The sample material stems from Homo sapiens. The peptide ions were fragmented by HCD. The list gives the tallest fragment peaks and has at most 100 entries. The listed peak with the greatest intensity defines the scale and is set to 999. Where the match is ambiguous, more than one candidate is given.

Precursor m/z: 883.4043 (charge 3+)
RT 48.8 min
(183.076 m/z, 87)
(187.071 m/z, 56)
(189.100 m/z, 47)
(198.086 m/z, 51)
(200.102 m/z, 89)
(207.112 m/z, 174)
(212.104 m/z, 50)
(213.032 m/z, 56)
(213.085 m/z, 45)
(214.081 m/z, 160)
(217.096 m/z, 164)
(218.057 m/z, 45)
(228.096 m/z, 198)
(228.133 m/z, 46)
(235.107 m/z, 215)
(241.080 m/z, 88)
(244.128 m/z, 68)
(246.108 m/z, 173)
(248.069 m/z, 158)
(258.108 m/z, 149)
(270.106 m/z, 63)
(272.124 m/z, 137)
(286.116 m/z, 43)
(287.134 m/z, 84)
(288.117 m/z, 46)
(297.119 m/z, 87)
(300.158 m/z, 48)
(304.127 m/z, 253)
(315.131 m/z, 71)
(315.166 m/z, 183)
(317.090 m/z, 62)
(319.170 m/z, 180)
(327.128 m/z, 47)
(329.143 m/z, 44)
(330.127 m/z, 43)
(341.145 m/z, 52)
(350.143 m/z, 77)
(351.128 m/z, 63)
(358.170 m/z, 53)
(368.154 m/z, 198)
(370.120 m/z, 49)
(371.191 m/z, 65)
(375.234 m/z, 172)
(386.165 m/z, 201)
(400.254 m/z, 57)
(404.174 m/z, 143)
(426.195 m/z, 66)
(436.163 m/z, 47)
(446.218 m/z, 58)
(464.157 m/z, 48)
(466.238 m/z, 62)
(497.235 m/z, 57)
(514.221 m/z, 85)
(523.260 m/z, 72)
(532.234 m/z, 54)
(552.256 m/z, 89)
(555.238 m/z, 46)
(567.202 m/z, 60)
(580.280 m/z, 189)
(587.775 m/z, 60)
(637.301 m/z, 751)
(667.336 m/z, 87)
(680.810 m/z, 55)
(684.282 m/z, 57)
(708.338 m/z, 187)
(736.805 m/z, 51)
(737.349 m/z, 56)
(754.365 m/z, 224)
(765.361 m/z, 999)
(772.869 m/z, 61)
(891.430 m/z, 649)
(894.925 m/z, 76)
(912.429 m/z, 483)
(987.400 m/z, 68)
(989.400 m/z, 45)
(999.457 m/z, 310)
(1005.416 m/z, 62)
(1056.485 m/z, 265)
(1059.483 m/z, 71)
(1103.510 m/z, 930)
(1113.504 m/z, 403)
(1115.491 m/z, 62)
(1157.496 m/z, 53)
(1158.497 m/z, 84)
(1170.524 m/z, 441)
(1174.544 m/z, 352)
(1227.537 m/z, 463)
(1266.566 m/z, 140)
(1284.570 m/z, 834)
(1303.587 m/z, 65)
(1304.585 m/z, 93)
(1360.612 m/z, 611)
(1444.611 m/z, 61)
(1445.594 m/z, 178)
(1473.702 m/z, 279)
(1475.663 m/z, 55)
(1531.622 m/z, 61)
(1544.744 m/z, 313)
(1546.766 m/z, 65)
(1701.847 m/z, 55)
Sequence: [+42.0106]-RRSGGGGGRFSSC[+57.0215]GGGGGSFGAGGGFGSR (90%)
Chemical formula: C106H162N42O37S; Share of listed intensity explained: 37%; Bond coverage: 16 of 28; Organism: Homo sapiens; Measured neutral mass: 2647.191 Da; Order taken from the database: R1-S11, G27-R29
Assignments: [(319.17, "y3"), (466.24, "y4"), (523.26, "y5"), (580.28, "y6"), (637.30, "y7"), (708.34, "y8"), (765.36, "y9"), (912.43, "y10"), (999.46, "y11"), (1056.49, "y12"), (1113.50, "y13"), (1170.52, "y14"), (1227.54, "y15"), (1266.57, "y16-18"), (1284.57, "y16"), (1444.61, "y17"), (1531.62, "y18")]